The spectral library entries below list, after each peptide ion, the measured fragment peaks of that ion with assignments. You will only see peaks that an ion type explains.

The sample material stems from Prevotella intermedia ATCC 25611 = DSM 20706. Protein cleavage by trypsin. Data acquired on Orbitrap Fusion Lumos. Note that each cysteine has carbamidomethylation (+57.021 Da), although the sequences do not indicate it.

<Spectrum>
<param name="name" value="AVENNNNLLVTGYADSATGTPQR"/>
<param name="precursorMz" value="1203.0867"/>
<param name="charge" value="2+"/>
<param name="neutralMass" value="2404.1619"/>
<ms2>
  <peak mz="175.118" intensity="7" annotation="y1"/>
  <peak mz="229.092" intensity="4" annotation="internal NN"/>
  <peak mz="343.136" intensity="4" annotation="internal NNN"/>
  <peak mz="383.203" intensity="6" annotation="y3-NH3"/>
  <peak mz="400.230" intensity="25" annotation="y3"/>
  <peak mz="558.299" intensity="10" annotation="y5"/>
  <peak mz="625.257" intensity="4" annotation="b6-NH3"/>
  <peak mz="659.347" intensity="11" annotation="y6"/>
  <peak mz="730.383" intensity="6" annotation="y7"/>
  <peak mz="739.299" intensity="9" annotation="b7-NH3"/>
  <peak mz="756.325" intensity="5" annotation="b7"/>
  <peak mz="817.416" intensity="36" annotation="y8"/>
  <peak mz="852.384" intensity="14" annotation="b8-NH3"/>
  <peak mz="869.410" intensity="10" annotation="b8"/>
  <peak mz="932.442" intensity="11" annotation="y9"/>
  <peak mz="965.466" intensity="7" annotation="b9-NH3"/>
  <peak mz="1003.479" intensity="19" annotation="y10"/>
  <peak mz="1166.543" intensity="11" annotation="y11"/>
  <peak mz="1223.563" intensity="49" annotation="y12"/>
  <peak mz="1306.600" intensity="5" annotation="y13-H2O"/>
  <peak mz="1307.598" intensity="5" annotation="y13-H2O+i"/>
  <peak mz="1324.611" intensity="100" annotation="y13"/>
  <peak mz="1405.672" intensity="4" annotation="y14-H2O"/>
  <peak mz="1423.679" intensity="63" annotation="y14"/>
  <peak mz="1536.763" intensity="43" annotation="y15"/>
  <peak mz="1649.846" intensity="11" annotation="y16"/>
  <peak mz="1763.888" intensity="7" annotation="y17"/>
</ms2>
</Spectrum>
Match probability: 99%

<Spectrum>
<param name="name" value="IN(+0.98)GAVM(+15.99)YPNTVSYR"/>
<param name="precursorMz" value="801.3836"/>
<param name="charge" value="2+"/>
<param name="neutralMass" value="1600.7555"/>
<ms2>
  <peak mz="175.118" intensity="5" annotation="y1"/>
  <peak mz="228.134" intensity="6" annotation="internal GAV"/>
  <peak mz="229.118" intensity="6" annotation="b2"/>
  <peak mz="244.092" intensity="16" annotation="internal N(+0.98)GA"/>
  <peak mz="247.110" intensity="6" annotation="internal VM(+15.99)"/>
  <peak mz="286.139" intensity="10" annotation="b3"/>
  <peak mz="315.165" intensity="4" annotation="internal NTV"/>
  <peak mz="329.181" intensity="7" annotation="a4"/>
  <peak mz="338.182" intensity="4" annotation="y2"/>
  <peak mz="339.165" intensity="4" annotation="b4-H2O"/>
  <peak mz="343.160" intensity="16" annotation="internal N(+0.98)GAV"/>
  <peak mz="357.176" intensity="10" annotation="b4"/>
  <peak mz="375.169" intensity="5" annotation="internal GAVM(+15.99)"/>
  <peak mz="410.174" intensity="4" annotation="internal VM(+15.99)Y"/>
  <peak mz="418.715" intensity="4" annotation="y7^2"/>
  <peak mz="425.214" intensity="12" annotation="y3"/>
  <peak mz="524.282" intensity="5" annotation="y4"/>
  <peak mz="539.281" intensity="5" annotation="b6-CH4SO"/>
  <peak mz="603.279" intensity="3" annotation="b6"/>
  <peak mz="625.329" intensity="5" annotation="y5"/>
  <peak mz="702.344" intensity="4" annotation="b7-CH4SO"/>
  <peak mz="739.372" intensity="7" annotation="y6"/>
  <peak mz="769.385" intensity="4" annotation="precursor-CH4SO^2"/>
  <peak mz="819.400" intensity="5" annotation="y7-NH3"/>
  <peak mz="836.424" intensity="100" annotation="y7"/>
  <peak mz="999.487" intensity="52" annotation="y8"/>
  <peak mz="1082.523" intensity="35" annotation="y9-CH4SO"/>
  <peak mz="1146.521" intensity="36" annotation="y9"/>
  <peak mz="1181.593" intensity="12" annotation="y10-CH4SO"/>
  <peak mz="1245.589" intensity="14" annotation="y10"/>
  <peak mz="1309.646" intensity="3" annotation="y12-CH4SO"/>
  <peak mz="1488.679" intensity="3" annotation="y13"/>
</ms2>
</Spectrum>
Match probability: 95%

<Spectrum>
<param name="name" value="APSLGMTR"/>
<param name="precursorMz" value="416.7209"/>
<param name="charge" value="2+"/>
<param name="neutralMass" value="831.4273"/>
<ms2>
  <peak mz="86.096" intensity="9" annotation="immonium L/I"/>
  <peak mz="141.102" intensity="33" annotation="a2"/>
  <peak mz="157.097" intensity="12" annotation="internal PS-CO"/>
  <peak mz="158.092" intensity="3" annotation="y1-NH3"/>
  <peak mz="167.081" intensity="5" annotation="internal PS-H2O"/>
  <peak mz="169.097" intensity="17" annotation="b2"/>
  <peak mz="173.128" intensity="10" annotation="internal SL-CO"/>
  <peak mz="175.118" intensity="10" annotation="y1"/>
  <peak mz="185.092" intensity="15" annotation="internal PS"/>
  <peak mz="201.123" intensity="2" annotation="internal SL"/>
  <peak mz="238.118" intensity="6" annotation="b3-H2O"/>
  <peak mz="256.129" intensity="8" annotation="b3"/>
  <peak mz="258.145" intensity="3" annotation="internal SLG"/>
  <peak mz="259.140" intensity="6" annotation="y2-NH3"/>
  <peak mz="276.166" intensity="3" annotation="y2"/>
  <peak mz="280.165" intensity="4" annotation="internal PSL-H2O"/>
  <peak mz="298.175" intensity="2" annotation="internal PSL"/>
  <peak mz="381.202" intensity="23" annotation="y7^2"/>
  <peak mz="407.207" intensity="4" annotation="y3"/>
  <peak mz="447.202" intensity="2" annotation="y4-NH3"/>
  <peak mz="464.228" intensity="45" annotation="y4"/>
  <peak mz="577.312" intensity="34" annotation="y5"/>
  <peak mz="646.334" intensity="5" annotation="y6-H2O"/>
  <peak mz="664.344" intensity="100" annotation="y6"/>
  <peak mz="761.396" intensity="11" annotation="y7"/>
</ms2>
</Spectrum>
Match probability: 99%

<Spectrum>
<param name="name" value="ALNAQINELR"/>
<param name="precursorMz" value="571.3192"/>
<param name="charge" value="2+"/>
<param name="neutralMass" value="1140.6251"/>
<ms2>
  <peak mz="86.096" intensity="20" annotation="immonium L/I"/>
  <peak mz="87.055" intensity="9" annotation="immonium N"/>
  <peak mz="157.133" intensity="90" annotation="a2"/>
  <peak mz="158.092" intensity="16" annotation="y1-NH3"/>
  <peak mz="175.119" intensity="19" annotation="y1"/>
  <peak mz="185.128" intensity="44" annotation="b2"/>
  <peak mz="186.087" intensity="14" annotation="internal NA"/>
  <peak mz="200.103" intensity="6" annotation="internal AQ"/>
  <peak mz="228.134" intensity="9" annotation="internal LN"/>
  <peak mz="288.203" intensity="21" annotation="y2"/>
  <peak mz="299.172" intensity="41" annotation="b3"/>
  <peak mz="314.146" intensity="13" annotation="internal NAQ"/>
  <peak mz="370.209" intensity="18" annotation="b4"/>
  <peak mz="377.714" intensity="6" annotation="y6-H2O^2"/>
  <peak mz="417.246" intensity="8" annotation="y3"/>
  <peak mz="427.230" intensity="7" annotation="internal LNAQ"/>
  <peak mz="481.241" intensity="8" annotation="b5-NH3"/>
  <peak mz="531.289" intensity="57" annotation="y4"/>
  <peak mz="644.373" intensity="86" annotation="y5"/>
  <peak mz="754.419" intensity="7" annotation="y6-H2O"/>
  <peak mz="755.407" intensity="14" annotation="y6-NH3"/>
  <peak mz="772.431" intensity="83" annotation="y6"/>
  <peak mz="843.468" intensity="77" annotation="y7"/>
  <peak mz="940.487" intensity="24" annotation="y8-NH3"/>
  <peak mz="957.511" intensity="100" annotation="y8"/>
</ms2>
</Spectrum>
Match probability: 99%